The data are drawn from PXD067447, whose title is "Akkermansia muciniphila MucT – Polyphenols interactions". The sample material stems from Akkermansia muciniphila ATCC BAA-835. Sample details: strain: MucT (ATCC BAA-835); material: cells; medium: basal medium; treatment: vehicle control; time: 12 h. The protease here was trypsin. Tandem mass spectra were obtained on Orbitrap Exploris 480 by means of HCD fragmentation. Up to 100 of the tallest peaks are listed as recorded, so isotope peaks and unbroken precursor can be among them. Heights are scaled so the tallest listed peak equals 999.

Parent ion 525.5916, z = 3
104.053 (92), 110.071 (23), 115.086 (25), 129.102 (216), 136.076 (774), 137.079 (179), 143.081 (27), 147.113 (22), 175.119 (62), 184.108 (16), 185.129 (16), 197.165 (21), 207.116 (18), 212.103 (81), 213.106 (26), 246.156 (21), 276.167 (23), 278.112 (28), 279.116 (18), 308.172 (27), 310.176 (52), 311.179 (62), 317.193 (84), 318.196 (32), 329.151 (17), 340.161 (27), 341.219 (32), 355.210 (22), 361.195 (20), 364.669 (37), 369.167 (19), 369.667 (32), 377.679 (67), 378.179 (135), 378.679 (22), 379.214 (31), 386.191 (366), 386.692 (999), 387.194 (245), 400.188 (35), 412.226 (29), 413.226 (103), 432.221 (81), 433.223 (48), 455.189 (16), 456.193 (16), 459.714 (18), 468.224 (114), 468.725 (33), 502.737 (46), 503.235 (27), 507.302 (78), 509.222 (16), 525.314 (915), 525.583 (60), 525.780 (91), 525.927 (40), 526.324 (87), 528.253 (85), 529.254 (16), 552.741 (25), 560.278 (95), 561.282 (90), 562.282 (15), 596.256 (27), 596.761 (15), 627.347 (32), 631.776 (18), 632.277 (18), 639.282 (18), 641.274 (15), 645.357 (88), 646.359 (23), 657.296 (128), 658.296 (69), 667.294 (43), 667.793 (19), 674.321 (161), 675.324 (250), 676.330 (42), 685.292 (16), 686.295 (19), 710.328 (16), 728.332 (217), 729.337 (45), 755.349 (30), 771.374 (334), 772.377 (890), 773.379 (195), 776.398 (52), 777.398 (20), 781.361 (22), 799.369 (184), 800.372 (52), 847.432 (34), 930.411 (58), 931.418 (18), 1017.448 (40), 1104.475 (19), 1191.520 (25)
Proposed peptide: KLAASSSMAAEDHTR
Reliability: almost certain
PTMs: none
Calculated monoisotopic mass: 1573.7519 Da
Precursor error: +0.7 ppm
Bond coverage: 13 of 14
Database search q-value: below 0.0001
Peak assignments: y6+ at 728.332, y7+ at 799.369, y5+ at 657.296, y3+ at 413.226, immonium M at 104.053, b7+ at 645.357, y4+ at 528.253, y5+ isotope at 658.296, y1+ at 175.119, y8+ at 930.411, b8+ at 776.398, y7+ isotope at 800.372, y6+ isotope at 729.337, y13++ at 667.294, y9+ at 1017.448, y6++ at 364.669, y7++ at 400.188, b9+ at 847.432, b7-H2O+ at 627.347, y11++ at 596.256, y10++ at 552.741, immonium H at 110.071, y2+ at 276.167, b7+ isotope at 646.359, y7-H2O+ at 781.361, b8+ isotope at 777.398, y10+ at 1104.475, y13++ isotope at 667.793, y12++ isotope at 632.277, y3++ at 207.116, y12++ at 631.776, y8+ isotope at 931.418, y5-H2O+ at 639.282, y5++ at 329.151, y9++ at 509.222, y4+ isotope at 529.254, y6-H2O+ at 710.328, y11++ isotope at 596.761
Probable second peptide in the scan: GGYPNQDAAR (2+, m/z 524.74): y2+ at 246.156, b3+ at 278.112, y3+ at 317.193, y4+ at 432.221, y5+ at 560.278, y6+ at 674.321, y7+ at 771.374